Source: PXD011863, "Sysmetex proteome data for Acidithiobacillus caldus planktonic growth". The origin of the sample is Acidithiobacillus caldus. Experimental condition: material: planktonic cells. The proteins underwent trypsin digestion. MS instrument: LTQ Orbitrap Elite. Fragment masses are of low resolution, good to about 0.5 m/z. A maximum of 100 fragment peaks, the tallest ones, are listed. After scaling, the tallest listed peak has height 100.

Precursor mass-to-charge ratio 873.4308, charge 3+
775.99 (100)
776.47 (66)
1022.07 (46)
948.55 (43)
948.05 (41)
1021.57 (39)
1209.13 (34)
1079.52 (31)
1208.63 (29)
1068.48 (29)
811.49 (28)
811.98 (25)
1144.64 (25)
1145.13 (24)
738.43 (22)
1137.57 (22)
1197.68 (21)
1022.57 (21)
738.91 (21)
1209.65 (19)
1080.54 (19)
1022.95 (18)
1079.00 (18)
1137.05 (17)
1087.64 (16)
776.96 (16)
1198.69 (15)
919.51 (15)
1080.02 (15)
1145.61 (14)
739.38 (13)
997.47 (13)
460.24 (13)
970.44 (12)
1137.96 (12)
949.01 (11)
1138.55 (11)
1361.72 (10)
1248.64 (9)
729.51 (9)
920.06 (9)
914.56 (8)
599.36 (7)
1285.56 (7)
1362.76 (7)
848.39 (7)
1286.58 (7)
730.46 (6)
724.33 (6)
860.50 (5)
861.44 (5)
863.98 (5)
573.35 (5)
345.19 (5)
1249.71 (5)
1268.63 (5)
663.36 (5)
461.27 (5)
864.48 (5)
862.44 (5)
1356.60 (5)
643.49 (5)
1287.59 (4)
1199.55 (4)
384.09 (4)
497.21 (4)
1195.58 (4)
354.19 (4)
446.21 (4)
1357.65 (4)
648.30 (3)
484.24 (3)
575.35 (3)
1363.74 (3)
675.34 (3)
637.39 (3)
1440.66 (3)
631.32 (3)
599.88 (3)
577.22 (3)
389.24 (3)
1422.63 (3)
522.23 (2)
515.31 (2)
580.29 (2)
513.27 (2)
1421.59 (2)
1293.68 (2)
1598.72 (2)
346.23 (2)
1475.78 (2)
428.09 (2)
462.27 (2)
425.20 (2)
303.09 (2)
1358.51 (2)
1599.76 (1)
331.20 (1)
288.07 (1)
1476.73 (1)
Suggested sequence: AMGADMFGCLAPQKPGEAEAIAAAGLK
Probability correct: 99%
PTMs: none; Formula: C113H184N30O35S3; Calculated monoisotopic mass: 2617.2703 Da; Share of listed intensity explained: 35%; Bond coverage: 12 of 26; Source protein: Fructose-1,6-bisphosphatase (BAE27_14775, A0A1E7YJ03); Observed mass: 2617.271 Da; Stretches of unproven order: A1-M2, G3-A4, C9-L10, P12-Q13, P15-E17, A18-A20, I21-K27
Ion assignments: y16++ = 775.99; y20++ = 948.05; y21++ = 1021.57; y25++ = 1208.63; b11 = 1068.48; y17++ = 811.49; y23++ = 1144.64; a12 = 1137.57; y13 = 1197.68; y13 isotope = 1198.69; y19++ = 919.51; b10 = 997.47; y10 = 914.56; y13++ = 599.36; b7 = 724.33; y14++ = 663.36; y7 = 643.49; b5 = 446.21; b6 = 577.22; b14 = 1421.59; b13 = 1293.68; b4 = 331.20